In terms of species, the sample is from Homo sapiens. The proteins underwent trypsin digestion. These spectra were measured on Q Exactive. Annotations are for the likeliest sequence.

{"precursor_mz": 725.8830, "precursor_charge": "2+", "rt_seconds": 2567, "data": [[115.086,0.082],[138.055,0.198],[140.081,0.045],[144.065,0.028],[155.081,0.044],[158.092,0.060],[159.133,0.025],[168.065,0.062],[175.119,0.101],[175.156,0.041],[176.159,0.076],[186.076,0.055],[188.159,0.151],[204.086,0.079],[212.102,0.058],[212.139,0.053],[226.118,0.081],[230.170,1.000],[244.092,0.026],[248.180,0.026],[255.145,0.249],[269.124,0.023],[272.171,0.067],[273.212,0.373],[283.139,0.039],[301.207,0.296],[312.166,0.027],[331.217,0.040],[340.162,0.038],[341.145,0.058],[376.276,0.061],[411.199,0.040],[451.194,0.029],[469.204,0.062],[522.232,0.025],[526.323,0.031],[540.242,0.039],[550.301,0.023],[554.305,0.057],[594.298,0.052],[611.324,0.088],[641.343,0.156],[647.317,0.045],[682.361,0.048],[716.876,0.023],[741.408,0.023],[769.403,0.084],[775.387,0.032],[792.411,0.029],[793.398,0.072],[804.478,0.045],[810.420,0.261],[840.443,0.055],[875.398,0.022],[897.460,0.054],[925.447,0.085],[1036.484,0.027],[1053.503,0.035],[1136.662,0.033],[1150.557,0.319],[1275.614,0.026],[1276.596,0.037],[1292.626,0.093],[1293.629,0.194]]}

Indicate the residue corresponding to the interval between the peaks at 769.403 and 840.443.
Taking the difference yields 71.040, in agreement with alanine (A), residue mass 71.037.

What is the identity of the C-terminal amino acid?
Arginine, i.e. R.

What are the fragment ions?
175.119,y1 +R
272.171,y2 +P
554.305,y6
611.324,y7 +G
682.361,y8 +A
810.420,y9 +Q
925.447,y10 +D
1053.503,y11 +Q
1150.557,y12 +P
301.207,b1 +[TMT6plex]-A
526.323,b3 +PQ
641.343,b4 +D
769.403,b5 +Q
840.443,b6 +A
897.460,b7 +G
158.092,y1-NH3
255.145,y2-NH3
594.298,y7-NH3
793.398,y9-NH3
1036.484,y11-NH3
273.212,a1
741.408,a5
716.876,p-H2O++
155.081,GP internal
212.102,GPG internal
226.118,PQ internal
244.092,QD internal
269.124,GPGG internal
283.139,AGPG internal
341.145,PQD internal
469.204,PQDQ internal
540.242,PQDQA internal
230.170,tag ion

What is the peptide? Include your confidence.
[TMT6plex]-APQDQAGPGGAPR
Match confidence: 99%

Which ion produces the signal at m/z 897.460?
Peak at m/z 897.460, assigned b7: the first 7 residues (APQDQAG), charge 1+.

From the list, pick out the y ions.
y1, y2, y6, y7, y8, y9, y10, y11 and y12.